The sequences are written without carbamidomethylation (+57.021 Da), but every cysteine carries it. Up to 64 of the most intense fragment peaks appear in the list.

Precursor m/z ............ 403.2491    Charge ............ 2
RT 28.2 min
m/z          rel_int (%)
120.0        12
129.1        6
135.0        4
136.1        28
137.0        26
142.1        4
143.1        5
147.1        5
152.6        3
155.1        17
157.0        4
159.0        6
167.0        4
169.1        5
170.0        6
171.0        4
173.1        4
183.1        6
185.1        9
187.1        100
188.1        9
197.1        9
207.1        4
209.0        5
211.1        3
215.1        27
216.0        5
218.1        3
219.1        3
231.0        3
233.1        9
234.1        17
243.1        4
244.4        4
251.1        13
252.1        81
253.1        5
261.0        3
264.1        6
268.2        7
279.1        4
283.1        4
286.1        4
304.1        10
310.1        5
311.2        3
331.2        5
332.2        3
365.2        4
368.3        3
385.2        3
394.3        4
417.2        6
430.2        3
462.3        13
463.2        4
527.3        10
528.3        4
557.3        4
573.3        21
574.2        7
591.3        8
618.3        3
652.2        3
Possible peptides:
- TLEPIPK[+8.0142]: 99%
Elemental formula: C31[13C]6H64N6[15N]2O11
Monoisotopic mass: 804.4837 Da
Error: -0.0 ppm
Intensity explained: 49%
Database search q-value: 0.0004
Marked peaks: y1+ 155.1, a2+ 187.1, b2-H2O+ 197.1, b2+ 215.1, y2-H2O+ 234.1, y2+ 252.1, y3+ 365.2, y4+ 462.3, y4+ M+1 463.2, y5-H2O+ 573.3, y5+ 591.3

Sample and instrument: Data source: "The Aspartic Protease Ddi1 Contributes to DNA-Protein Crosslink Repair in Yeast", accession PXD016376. The sample analysed here came from Saccharomyces cerevisiae. The study asks whether the conserved aspartic protease Ddi1 helps repair DNA-protein crosslinks in budding yeast. Chromatin from yeast lacking WSS1 and DDI1, complemented with either wild-type DDI1 or the protease-dead ddi1-D220A and treated with hydroxyurea, was compared by SILAC proteomics. Experimental condition: material: chromatin fraction. Cleaved with trypsin. How were the spectra acquired? On Orbitrap Fusion, using HCD. Expect fragment mass errors of up to 0.5 m/z.